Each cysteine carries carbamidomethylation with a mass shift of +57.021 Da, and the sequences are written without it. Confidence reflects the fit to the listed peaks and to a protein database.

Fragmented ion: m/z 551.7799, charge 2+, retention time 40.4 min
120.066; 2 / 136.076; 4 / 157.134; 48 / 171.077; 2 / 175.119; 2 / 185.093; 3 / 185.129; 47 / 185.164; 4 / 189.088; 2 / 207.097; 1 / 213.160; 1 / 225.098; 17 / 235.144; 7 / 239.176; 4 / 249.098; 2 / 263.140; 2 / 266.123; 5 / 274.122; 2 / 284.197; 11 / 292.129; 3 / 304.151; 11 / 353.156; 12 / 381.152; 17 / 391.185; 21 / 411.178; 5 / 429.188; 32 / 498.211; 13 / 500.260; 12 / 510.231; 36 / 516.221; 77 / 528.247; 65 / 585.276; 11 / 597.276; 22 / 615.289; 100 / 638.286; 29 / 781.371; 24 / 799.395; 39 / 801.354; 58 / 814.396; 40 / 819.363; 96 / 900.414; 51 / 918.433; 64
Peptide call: ALVYQHSPST
Posterior probability: 0.99
Mods: none
Molecular formula: C49H75N13O16
Theoretical neutral mass: 1101.5455 Da
Error: -0.2 ppm
Intensity explained: 71%
Bond coverage: 7 of 9
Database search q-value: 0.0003
Neutral mass: 1101.545 Da
Stretches of unproven order: A1-L2, Y4-Q5
Annotation:
m/z 120.066: y1
m/z 207.097: y2
m/z 304.151: y3
m/z 391.185: y4
m/z 528.247: y5
m/z 819.363: y7
m/z 918.433: y8
m/z 185.129: b2
m/z 284.197: b3
m/z 189.088: y2-18
m/z 510.231: y5-18
m/z 638.286: y6-18
m/z 801.354: y7-18
m/z 900.414: y8-18
m/z 157.134: a2
m/z 185.093: internal SP
m/z 185.164: internal LV-28
m/z 213.160: internal LV
m/z 225.098: internal HS
m/z 235.144: internal VY-28
m/z 263.140: internal VY
m/z 266.123: internal QH
m/z 292.129: internal YQ
m/z 353.156: internal QHS
m/z 429.188: internal YQH
m/z 516.221: internal YQHS
m/z 136.076: imm(Y)

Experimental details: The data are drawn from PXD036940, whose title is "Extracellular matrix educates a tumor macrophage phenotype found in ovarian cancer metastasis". The sample originates from Homo sapiens. The sample: clinical group: ovarian cancer metastasis; extract: ECM enrichment, urea solubilization, trypsin digest. Proteolysis: trypsin. The instrument in this experiment was Q Exactive.